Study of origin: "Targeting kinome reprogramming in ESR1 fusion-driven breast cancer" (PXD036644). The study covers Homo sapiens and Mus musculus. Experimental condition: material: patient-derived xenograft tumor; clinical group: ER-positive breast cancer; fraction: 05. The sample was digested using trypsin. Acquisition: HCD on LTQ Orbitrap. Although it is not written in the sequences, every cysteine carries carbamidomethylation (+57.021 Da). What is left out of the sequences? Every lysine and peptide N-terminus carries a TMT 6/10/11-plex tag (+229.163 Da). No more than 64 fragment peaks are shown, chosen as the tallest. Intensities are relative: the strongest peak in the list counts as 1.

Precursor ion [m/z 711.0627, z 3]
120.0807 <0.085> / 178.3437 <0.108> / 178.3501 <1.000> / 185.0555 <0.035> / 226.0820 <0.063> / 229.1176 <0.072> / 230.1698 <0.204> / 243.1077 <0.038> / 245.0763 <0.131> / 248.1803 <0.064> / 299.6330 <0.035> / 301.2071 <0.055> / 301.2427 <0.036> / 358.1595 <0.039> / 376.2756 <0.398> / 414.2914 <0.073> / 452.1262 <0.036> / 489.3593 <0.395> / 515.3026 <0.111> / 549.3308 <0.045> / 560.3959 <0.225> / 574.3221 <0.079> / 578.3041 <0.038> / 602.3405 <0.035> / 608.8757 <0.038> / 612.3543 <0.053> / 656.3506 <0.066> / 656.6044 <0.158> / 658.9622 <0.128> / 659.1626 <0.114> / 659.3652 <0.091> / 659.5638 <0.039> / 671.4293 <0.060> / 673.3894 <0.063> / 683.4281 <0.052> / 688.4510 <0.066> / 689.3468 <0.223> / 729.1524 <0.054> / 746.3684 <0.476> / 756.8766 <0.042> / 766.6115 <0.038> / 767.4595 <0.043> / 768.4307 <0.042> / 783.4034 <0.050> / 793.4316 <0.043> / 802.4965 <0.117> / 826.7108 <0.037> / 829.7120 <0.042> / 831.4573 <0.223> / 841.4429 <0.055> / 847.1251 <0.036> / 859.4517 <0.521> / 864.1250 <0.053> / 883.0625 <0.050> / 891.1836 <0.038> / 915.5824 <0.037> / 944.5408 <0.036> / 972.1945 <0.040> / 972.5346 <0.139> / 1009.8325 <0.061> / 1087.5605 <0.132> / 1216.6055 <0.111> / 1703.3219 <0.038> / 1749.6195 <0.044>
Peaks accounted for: 376.2756 y(1)+ +K | 489.3593 y(2)+ +L | 560.3959 y(3)+ +A | 688.4510 y(4)+ +Q | 802.4965 y(5)+ +N | 915.5824 y(6)+ +L | 301.2071 b(1)+ +A | 414.2914 b(2)+ +L | 574.3221 b(3)+ +C | 689.3468 b(4)+ +D | 746.3684 b(5)+ +G | 859.4517 b(6)+ +L | 972.5346 b(7)+ +I | 1087.5605 b(8)+ +D | 1216.6055 b(9)+ +E | 671.4293 y(4)-NH3+ | 841.4429 b(6)-H2O+ | 831.4573 a(6)+ | 944.5408 a(7)+ | 229.1176 ID internal | 243.1077 NQ internal | 245.0763 DE internal | 358.1595 IDE internal | 230.1698 tag ion
Assignment: ALCDGLIDELNQALK (prob. 0.99)
Modified residues: only the fixed ones
Elemental formula: C87[13C]8H161N21[15N]2O29S
Precursor mass error: -4.6 ppm
Explained intensity: 55%
Backbone bonds with an ion: 14 of 14
Organism: Homo sapiens